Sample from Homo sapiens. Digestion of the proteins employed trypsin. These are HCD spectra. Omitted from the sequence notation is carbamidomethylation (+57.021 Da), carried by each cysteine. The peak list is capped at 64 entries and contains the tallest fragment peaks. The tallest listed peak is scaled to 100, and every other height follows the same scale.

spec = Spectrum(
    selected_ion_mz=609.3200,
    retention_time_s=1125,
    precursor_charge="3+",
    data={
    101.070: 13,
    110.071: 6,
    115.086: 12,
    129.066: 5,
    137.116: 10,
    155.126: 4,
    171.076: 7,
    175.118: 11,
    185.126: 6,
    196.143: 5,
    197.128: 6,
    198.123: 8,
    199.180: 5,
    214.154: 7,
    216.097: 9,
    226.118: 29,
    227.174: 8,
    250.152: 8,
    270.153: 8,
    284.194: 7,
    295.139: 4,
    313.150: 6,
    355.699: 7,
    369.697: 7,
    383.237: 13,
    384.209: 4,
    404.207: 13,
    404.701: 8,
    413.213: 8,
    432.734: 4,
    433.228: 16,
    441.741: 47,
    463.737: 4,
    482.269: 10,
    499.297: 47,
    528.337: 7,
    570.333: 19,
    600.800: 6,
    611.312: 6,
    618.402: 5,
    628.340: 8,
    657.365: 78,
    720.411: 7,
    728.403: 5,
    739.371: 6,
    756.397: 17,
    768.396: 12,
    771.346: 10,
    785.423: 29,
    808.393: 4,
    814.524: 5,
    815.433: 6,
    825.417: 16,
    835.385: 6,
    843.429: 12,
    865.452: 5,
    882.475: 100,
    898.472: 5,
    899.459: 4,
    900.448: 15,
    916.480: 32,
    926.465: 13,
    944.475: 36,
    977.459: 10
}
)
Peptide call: QLRETQSTPQSAPQVR, probability 0.99
Formula: C75H128N26O27
Calculated monoisotopic mass: 1824.9442 Da
Matched intensity: 75%
Bonds covered: 9 of 15
Protein: Ras GTPase-activating protein nGAP (RASAL2, Q9UJF2)
Position in protein: 748-763
Neutral mass: 1824.938 Da
Residues whose order the peaks leave open: Q1-T5, P13-V15
Matched peaks:
  175.12 y1
  499.30 y4
  250.15 y4++
  570.33 y5
  657.37 y6
  785.42 y7
  882.48 y8
  441.74 y8++
  628.34 b5
  756.40 b6
  843.43 b7
  944.48 b8
  482.27 y4-NH3
  768.40 y7-NH3
  384.21 y7-H2O++
  865.45 y8-NH3
  432.73 y8-H2O++
  433.23 y8-NH3++
  611.31 b5-NH3
  739.37 b6-NH3
  369.70 b6-H2O++
  825.42 b7-H2O
  413.21 b7-H2O++
  926.47 b8-H2O
  463.74 b8-H2O++
  101.07 a1
  214.15 a2
  728.40 a6
  815.43 a7
  916.48 a8
  198.12 int PQ-CO
  216.10 int QS
  226.12 int PQ
  295.14 int PQS-H2O
  313.15 int PQS